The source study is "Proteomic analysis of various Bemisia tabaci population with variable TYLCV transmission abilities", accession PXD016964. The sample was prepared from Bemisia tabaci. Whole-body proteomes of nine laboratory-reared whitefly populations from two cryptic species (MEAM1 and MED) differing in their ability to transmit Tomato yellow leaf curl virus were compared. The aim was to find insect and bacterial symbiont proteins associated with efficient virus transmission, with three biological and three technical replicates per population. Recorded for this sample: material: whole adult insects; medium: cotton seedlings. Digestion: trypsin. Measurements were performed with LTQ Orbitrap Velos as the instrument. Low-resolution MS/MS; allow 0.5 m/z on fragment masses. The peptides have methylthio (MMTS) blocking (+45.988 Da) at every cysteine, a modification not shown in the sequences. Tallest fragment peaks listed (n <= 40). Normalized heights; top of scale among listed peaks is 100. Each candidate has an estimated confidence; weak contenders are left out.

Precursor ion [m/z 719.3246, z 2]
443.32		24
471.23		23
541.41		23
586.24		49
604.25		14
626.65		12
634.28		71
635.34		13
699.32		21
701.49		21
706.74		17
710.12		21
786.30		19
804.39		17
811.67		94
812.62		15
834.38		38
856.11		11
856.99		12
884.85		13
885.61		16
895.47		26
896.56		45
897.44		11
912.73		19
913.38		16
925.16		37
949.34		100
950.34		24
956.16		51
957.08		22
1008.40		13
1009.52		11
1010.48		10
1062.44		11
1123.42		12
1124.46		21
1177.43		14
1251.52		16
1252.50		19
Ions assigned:
ion	m/z
y5	634.28
y7	834.38
y8	949.34
y9	1062.44
y10	1177.43
b5	604.25
b7	804.39
b4-H2O	471.23
b5-H2O	586.24
b6-H2O	699.32
b7-H2O	786.30
b10-H2O	1124.46
prec-H2O²⁺	710.12
y5 iso1	635.34
y8 iso1	950.34
Proposed peptide: EMDIDLSPQLCK
Match confidence: 0.90
Error: -0.2 ppm | Intensity explained: 45% | Protein: 11S globulin seed storage protein 2-like protein (BEMITA_LOCUS11087, A0A7S5HFX6) | Precursor neutral mass: 1436.635 Da | Residues whose order the peaks leave open: E1-M2, L6-S7, P8-K12